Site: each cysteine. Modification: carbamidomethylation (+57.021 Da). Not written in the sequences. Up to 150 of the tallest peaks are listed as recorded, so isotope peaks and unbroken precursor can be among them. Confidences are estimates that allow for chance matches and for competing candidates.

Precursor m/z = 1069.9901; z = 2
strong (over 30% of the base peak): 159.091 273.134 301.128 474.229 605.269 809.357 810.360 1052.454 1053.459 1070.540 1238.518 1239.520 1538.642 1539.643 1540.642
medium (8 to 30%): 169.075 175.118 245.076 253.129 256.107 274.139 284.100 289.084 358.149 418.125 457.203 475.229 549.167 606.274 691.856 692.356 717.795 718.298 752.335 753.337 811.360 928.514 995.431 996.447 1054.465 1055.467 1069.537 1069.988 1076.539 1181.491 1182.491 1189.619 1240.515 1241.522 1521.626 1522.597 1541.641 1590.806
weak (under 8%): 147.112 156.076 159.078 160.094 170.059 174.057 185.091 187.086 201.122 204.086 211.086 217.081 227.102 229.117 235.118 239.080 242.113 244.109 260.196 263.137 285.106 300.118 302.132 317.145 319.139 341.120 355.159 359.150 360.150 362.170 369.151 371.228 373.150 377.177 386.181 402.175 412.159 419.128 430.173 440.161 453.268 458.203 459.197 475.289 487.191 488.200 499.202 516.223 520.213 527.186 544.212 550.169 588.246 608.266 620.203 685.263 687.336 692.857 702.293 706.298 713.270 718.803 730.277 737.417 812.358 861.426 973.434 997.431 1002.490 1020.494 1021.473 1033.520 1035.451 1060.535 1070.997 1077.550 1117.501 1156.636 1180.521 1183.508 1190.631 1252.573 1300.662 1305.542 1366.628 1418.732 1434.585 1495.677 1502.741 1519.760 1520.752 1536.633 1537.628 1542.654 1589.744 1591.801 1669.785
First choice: (+42.01)-MDEMATTQISKDELDELK (99%)
Modifications: acetylation on the N-terminus
Monoisotopic mass: 2137.9759 Da
Precursor error: -4.8 ppm
Explained intensity: 15%
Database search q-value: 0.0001
Source protein: Plastin-3 (PLS3, P13797)
Position in protein: 1-18
Organism: Homo sapiens
Observed mass: 2137.966 Da
Order not fixed by the main ion series: T7-Q8, S10-K11, D12-E16
Explained peaks:
147.112 → y1
174.057 → b1
260.196 → y2
289.084 → b2
371.228 → y3-18
418.125 → b3
419.128 → b3 M+1
549.167 → b4
550.169 → b4 M+1
620.203 → b5
809.357 → b14-18^2
861.426 → y7
1069.988 → parent^2
1076.539 → y9
1077.550 → y9 M+1
1189.619 → y10
1190.631 → y10 M+1
1300.662 → y11-17
1418.732 → y12
1502.741 → y13-17
1519.760 → y13
1520.752 → y13 M+1
1590.806 → y14
1591.801 → y14 M+1

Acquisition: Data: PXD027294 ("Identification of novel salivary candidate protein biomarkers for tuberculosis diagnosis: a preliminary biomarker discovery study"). The sample was taken from Homo sapiens. Digestion protease: trypsin. Measured on Q Exactive (HCD).